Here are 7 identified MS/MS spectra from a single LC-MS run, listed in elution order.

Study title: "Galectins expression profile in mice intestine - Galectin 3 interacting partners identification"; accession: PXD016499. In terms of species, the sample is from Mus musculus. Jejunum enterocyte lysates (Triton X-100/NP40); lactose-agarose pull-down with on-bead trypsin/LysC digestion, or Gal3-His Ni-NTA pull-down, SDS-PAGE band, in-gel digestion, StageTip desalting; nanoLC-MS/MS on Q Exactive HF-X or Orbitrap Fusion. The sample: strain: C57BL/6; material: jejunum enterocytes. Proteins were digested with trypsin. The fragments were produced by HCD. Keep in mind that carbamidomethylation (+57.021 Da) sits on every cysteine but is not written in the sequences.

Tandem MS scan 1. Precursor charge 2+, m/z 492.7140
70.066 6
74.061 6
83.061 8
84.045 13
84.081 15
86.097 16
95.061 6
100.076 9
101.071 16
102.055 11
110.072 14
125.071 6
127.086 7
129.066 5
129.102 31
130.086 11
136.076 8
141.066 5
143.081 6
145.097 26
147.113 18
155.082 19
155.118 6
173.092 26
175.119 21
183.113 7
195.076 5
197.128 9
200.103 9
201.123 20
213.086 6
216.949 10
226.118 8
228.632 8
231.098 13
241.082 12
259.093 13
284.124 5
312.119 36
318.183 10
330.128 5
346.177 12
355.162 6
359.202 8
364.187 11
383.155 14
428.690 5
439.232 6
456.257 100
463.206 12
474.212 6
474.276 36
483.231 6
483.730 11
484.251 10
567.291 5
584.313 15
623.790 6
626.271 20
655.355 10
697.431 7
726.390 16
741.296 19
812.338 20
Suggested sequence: ATADYCQR (near certain)
Annotated peaks:
70.066 6 unknown
74.061 6 immonium T
83.061 8 unknown
84.045 13 immonium Q-17
84.081 15 unknown
86.097 16 unknown
95.061 6 unknown
100.076 9 unknown
101.071 16 immonium Q
102.055 11 unknown
110.072 14 unknown
125.071 6 unknown
127.086 7 unknown
129.066 5 unknown
129.102 31 unknown
130.086 11 unknown
136.076 8 immonium Y
141.066 5 unknown
143.081 6 unknown
145.097 26 a2
147.113 18 unknown
155.082 19 b2-18
155.118 6 unknown
173.092 26 b2
175.119 21 y1
183.113 7 unknown
195.076 5 unknown
197.128 9 unknown
200.103 9 unknown
201.123 20 unknown
213.086 6 unknown
216.949 10 unknown
226.118 8 b3-18
228.632 8 unknown
231.098 13 unknown
241.082 12 unknown
259.093 13 unknown
284.124 5 unknown
312.119 36 unknown
318.183 10 unknown
330.128 5 unknown
346.177 12 unknown
355.162 6 unknown
359.202 8 unknown
364.187 11 unknown
383.155 14 unknown
428.690 5 unknown
439.232 6 unknown
456.257 100 unknown
463.206 12 y3
474.212 6 unknown
474.276 36 unknown
483.231 6 unknown
483.730 11 unknown
484.251 10 unknown
567.291 5 unknown
584.313 15 unknown
623.790 6 unknown
626.271 20 y4
655.355 10 unknown
697.431 7 unknown
726.390 16 unknown
741.296 19 y5
812.338 20 y6

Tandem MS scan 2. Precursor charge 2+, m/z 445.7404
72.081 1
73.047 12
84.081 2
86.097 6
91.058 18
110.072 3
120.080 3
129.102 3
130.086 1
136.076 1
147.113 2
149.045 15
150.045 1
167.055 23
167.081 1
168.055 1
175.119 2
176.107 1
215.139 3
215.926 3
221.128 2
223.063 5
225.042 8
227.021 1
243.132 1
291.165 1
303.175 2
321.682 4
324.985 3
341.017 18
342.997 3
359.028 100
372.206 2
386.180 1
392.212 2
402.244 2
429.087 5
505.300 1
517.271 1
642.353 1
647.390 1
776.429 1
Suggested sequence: FTHITSGK (very likely)
Annotated peaks:
72.081 1 unknown
73.047 12 unknown
84.081 2 immonium K-17
86.097 6 immonium L/I
91.058 18 unknown
110.072 3 immonium H
120.080 3 immonium F
129.102 3 y1-18
130.086 1 y1-17
136.076 1 unknown
147.113 2 y1
149.045 15 unknown
150.045 1 unknown
167.055 23 unknown
167.081 1 unknown
168.055 1 unknown
175.119 2 unknown
176.107 1 unknown
215.139 3 unknown
215.926 3 unknown
221.128 2 a2
223.063 5 unknown
225.042 8 unknown
227.021 1 unknown
243.132 1 unknown
291.165 1 y3
303.175 2 unknown
321.682 4 y6(2+)
324.985 3 unknown
341.017 18 unknown
342.997 3 unknown
359.028 100 unknown
372.206 2 y7(2+)
386.180 1 b3
392.212 2 y4
402.244 2 unknown
429.087 5 unknown
505.300 1 y5
517.271 1 unknown
642.353 1 y6
647.390 1 unknown
776.429 1 unknown

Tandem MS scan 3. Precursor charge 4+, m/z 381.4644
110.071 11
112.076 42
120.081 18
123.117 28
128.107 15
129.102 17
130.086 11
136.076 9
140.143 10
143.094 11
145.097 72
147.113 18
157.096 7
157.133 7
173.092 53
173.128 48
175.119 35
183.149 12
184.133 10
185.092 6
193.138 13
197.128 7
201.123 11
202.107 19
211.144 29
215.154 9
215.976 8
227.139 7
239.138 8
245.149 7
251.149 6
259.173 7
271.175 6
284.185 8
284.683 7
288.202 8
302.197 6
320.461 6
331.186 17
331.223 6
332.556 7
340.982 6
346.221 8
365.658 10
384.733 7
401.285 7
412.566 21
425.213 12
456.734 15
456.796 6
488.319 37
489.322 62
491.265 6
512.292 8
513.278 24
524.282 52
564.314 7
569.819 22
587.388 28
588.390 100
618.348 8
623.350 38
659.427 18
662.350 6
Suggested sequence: TVSPLLHLSEDRR (near certain)
Annotated peaks:
110.071 11 immonium H
112.076 42 unknown
120.081 18 unknown
123.117 28 unknown
128.107 15 unknown
129.102 17 unknown
130.086 11 unknown
136.076 9 unknown
140.143 10 unknown
143.094 11 unknown
145.097 72 unknown
147.113 18 unknown
157.096 7 unknown
157.133 7 unknown
173.092 53 unknown
173.128 48 a2
175.119 35 y1
183.149 12 unknown
184.133 10 unknown
185.092 6 unknown
193.138 13 unknown
197.128 7 unknown
201.123 11 b2
202.107 19 unknown
211.144 29 unknown
215.154 9 unknown
215.976 8 unknown
227.139 7 unknown
239.138 8 unknown
245.149 7 unknown
251.149 6 unknown
259.173 7 unknown
271.175 6 unknown
284.185 8 unknown
284.683 7 unknown
288.202 8 unknown
302.197 6 unknown
320.461 6 unknown
331.186 17 unknown
331.223 6 y2
332.556 7 unknown
340.982 6 unknown
346.221 8 unknown
365.658 10 unknown
384.733 7 unknown
401.285 7 unknown
412.566 21 y10(3+)
425.213 12 unknown
456.734 15 y7(2+)
456.796 6 unknown
488.319 37 unknown
489.322 62 unknown
491.265 6 unknown
512.292 8 unknown
513.278 24 y8(2+)
524.282 52 unknown
564.314 7 unknown
569.819 22 y9(2+)
587.388 28 unknown
588.390 100 unknown
618.348 8 y10(2+)
623.350 38 unknown
659.427 18 unknown
662.350 6 unknown

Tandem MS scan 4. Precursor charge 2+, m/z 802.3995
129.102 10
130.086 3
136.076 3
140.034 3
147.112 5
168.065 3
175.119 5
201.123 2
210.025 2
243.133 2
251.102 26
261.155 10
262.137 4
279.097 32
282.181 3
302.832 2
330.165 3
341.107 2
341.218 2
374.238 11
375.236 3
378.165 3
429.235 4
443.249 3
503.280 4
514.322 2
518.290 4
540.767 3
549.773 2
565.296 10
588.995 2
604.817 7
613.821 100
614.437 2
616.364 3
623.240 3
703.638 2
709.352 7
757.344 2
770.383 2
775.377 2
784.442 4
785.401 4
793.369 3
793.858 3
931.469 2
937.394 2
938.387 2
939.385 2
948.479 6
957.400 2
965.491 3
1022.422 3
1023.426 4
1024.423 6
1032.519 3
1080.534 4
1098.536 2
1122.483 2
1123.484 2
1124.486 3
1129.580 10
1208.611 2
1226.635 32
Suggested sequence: DYVPPTANLDQKDK (near certain)
Annotated peaks:
129.102 10 y1-18
130.086 3 y1-17
136.076 3 immonium Y
140.034 3 unknown
147.112 5 y1
168.065 3 unknown
175.119 5 unknown
201.123 2 unknown
210.025 2 unknown
243.133 2 unknown
251.102 26 a2
261.155 10 unknown
262.137 4 y2
279.097 32 b2
282.181 3 unknown
302.832 2 unknown
330.165 3 unknown
341.107 2 unknown
341.218 2 unknown
374.238 11 unknown
375.236 3 unknown
378.165 3 b3
429.235 4 unknown
443.249 3 unknown
503.280 4 unknown
514.322 2 unknown
518.290 4 y4
540.767 3 unknown
549.773 2 unknown
565.296 10 y10(2+)
588.995 2 unknown
604.817 7 y11-18(2+)
613.821 100 y11(2+)
614.437 2 unknown
616.364 3 unknown
623.240 3 unknown
703.638 2 unknown
709.352 7 unknown
757.344 2 unknown
770.383 2 unknown
775.377 2 unknown
784.442 4 unknown
785.401 4 unknown
793.369 3 unknown
793.858 3 unknown
931.469 2 unknown
937.394 2 unknown
938.387 2 unknown
939.385 2 unknown
948.479 6 unknown
957.400 2 unknown
965.491 3 unknown
1022.422 3 unknown
1023.426 4 unknown
1024.423 6 unknown
1032.519 3 y9
1080.534 4 unknown
1098.536 2 unknown
1122.483 2 unknown
1123.484 2 unknown
1124.486 3 unknown
1129.580 10 y10
1208.611 2 y11-18
1226.635 32 y11

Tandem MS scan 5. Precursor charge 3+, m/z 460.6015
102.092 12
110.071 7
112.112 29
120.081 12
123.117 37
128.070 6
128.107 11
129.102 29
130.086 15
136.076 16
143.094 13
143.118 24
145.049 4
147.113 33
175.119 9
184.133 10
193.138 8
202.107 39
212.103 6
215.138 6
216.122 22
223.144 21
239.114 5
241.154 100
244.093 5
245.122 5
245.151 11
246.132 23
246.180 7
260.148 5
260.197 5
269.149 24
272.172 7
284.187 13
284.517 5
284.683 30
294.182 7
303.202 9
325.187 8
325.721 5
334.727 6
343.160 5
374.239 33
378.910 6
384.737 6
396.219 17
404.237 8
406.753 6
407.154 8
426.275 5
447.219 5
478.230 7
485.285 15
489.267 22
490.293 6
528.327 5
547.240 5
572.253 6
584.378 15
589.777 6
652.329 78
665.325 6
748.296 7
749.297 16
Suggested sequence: LETHTTLPNILK (very likely)
Annotated peaks:
102.092 12 unknown
110.071 7 immonium H
112.112 29 unknown
120.081 12 unknown
123.117 37 unknown
128.070 6 unknown
128.107 11 unknown
129.102 29 y1-18
130.086 15 y1-17
136.076 16 unknown
143.094 13 unknown
143.118 24 unknown
145.049 4 unknown
147.113 33 y1
175.119 9 unknown
184.133 10 unknown
193.138 8 unknown
202.107 39 unknown
212.103 6 unknown
215.138 6 a2
216.122 22 unknown
223.144 21 unknown
239.114 5 unknown
241.154 100 unknown
244.093 5 unknown
245.122 5 unknown
245.151 11 unknown
246.132 23 unknown
246.180 7 unknown
260.148 5 unknown
260.197 5 y2
269.149 24 unknown
272.172 7 unknown
284.187 13 unknown
284.517 5 unknown
284.683 30 unknown
294.182 7 unknown
303.202 9 unknown
325.187 8 unknown
325.721 5 unknown
334.727 6 unknown
343.160 5 unknown
374.239 33 unknown
378.910 6 unknown
384.737 6 unknown
396.219 17 unknown
404.237 8 unknown
406.753 6 unknown
407.154 8 unknown
426.275 5 unknown
447.219 5 unknown
478.230 7 unknown
485.285 15 unknown
489.267 22 unknown
490.293 6 unknown
528.327 5 unknown
547.240 5 unknown
572.253 6 unknown
584.378 15 y5
589.777 6 unknown
652.329 78 unknown
665.325 6 b6-18
748.296 7 unknown
749.297 16 unknown

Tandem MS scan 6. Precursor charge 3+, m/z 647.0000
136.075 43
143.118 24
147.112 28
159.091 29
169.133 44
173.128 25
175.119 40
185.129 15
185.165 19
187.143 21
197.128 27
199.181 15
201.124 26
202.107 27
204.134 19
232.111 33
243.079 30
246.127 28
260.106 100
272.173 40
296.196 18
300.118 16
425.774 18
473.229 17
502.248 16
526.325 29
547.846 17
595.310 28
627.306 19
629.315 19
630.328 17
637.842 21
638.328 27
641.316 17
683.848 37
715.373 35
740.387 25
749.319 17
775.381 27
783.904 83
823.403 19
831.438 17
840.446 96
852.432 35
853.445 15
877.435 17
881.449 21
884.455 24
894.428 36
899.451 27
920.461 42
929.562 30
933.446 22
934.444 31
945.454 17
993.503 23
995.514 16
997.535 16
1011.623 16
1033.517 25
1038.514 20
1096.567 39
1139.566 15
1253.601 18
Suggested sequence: VCLSILNTWHGRPEEK (near certain)
Annotated peaks:
136.075 43 unknown
143.118 24 unknown
147.112 28 y1
159.091 29 immonium W
169.133 44 unknown
173.128 25 internal-LS-28
175.119 40 unknown
185.129 15 unknown
185.165 19 unknown
187.143 21 unknown
197.128 27 unknown
199.181 15 unknown
201.124 26 internal-LS
202.107 27 unknown
204.134 19 unknown
232.111 33 a2
243.079 30 unknown
246.127 28 unknown
260.106 100 b2
272.173 40 unknown
296.196 18 unknown
300.118 16 unknown
425.774 18 unknown
473.229 17 unknown
502.248 16 y4
526.325 29 unknown
547.846 17 unknown
595.310 28 unknown
627.306 19 y10(2+)
629.315 19 unknown
630.328 17 unknown
637.842 21 unknown
638.328 27 unknown
641.316 17 unknown
683.848 37 y11(2+)
715.373 35 y6
740.387 25 y12(2+)
749.319 17 unknown
775.381 27 unknown
783.904 83 y13(2+)
823.403 19 unknown
831.438 17 y14-18(2+)
840.446 96 y14(2+)
852.432 35 y7
853.445 15 unknown
877.435 17 unknown
881.449 21 unknown
884.455 24 b8-17
894.428 36 unknown
899.451 27 unknown
920.461 42 y15(2+)
929.562 30 unknown
933.446 22 unknown
934.444 31 unknown
945.454 17 unknown
993.503 23 unknown
995.514 16 unknown
997.535 16 unknown
1011.623 16 unknown
1033.517 25 unknown
1038.514 20 y8
1096.567 39 unknown
1139.566 15 y9
1253.601 18 y10

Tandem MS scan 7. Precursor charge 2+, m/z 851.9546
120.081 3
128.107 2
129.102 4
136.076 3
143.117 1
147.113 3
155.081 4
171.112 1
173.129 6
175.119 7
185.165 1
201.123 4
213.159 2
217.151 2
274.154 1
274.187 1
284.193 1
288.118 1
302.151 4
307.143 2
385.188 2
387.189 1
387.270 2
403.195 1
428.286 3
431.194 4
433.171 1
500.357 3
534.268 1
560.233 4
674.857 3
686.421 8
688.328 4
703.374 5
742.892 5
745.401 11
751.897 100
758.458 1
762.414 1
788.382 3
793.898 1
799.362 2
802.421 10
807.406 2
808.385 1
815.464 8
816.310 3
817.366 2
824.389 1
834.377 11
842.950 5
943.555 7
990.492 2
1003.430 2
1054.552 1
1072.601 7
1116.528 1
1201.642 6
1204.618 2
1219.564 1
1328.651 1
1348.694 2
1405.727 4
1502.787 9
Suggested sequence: VTPGFEEKEGELLVR (near certain)
Annotated peaks:
120.081 3 immonium F
128.107 2 unknown
129.102 4 unknown
136.076 3 unknown
143.117 1 unknown
147.113 3 unknown
155.081 4 internal-PG
171.112 1 unknown
173.129 6 a2
175.119 7 y1
185.165 1 internal-LV-28
201.123 4 b2
213.159 2 internal-LV
217.151 2 unknown
274.154 1 unknown
274.187 1 y2
284.193 1 unknown
288.118 1 unknown
302.151 4 internal-PGF
307.143 2 unknown
385.188 2 unknown
387.189 1 internal-EEK
387.270 2 y3
403.195 1 internal-TPGF
428.286 3 unknown
431.194 4 internal-PGFE
433.171 1 unknown
500.357 3 y4
534.268 1 unknown
560.233 4 internal-PGFEE
674.857 3 y11(2+)
686.421 8 y6
688.328 4 internal-PGFEEK
703.374 5 y12(2+)
742.892 5 y13-18(2+)
745.401 11 unknown
751.897 100 y13(2+)
758.458 1 unknown
762.414 1 unknown
788.382 3 unknown
793.898 1 unknown
799.362 2 unknown
802.421 10 y14(2+)
807.406 2 unknown
808.385 1 unknown
815.464 8 y7
816.310 3 unknown
817.366 2 unknown
824.389 1 unknown
834.377 11 unknown
842.950 5 precursor-18(2+)
943.555 7 y8
990.492 2 unknown
1003.430 2 unknown
1054.552 1 unknown
1072.601 7 y9
1116.528 1 unknown
1201.642 6 y10
1204.618 2 unknown
1219.564 1 unknown
1328.651 1 unknown
1348.694 2 unknown
1405.727 4 y12
1502.787 9 y13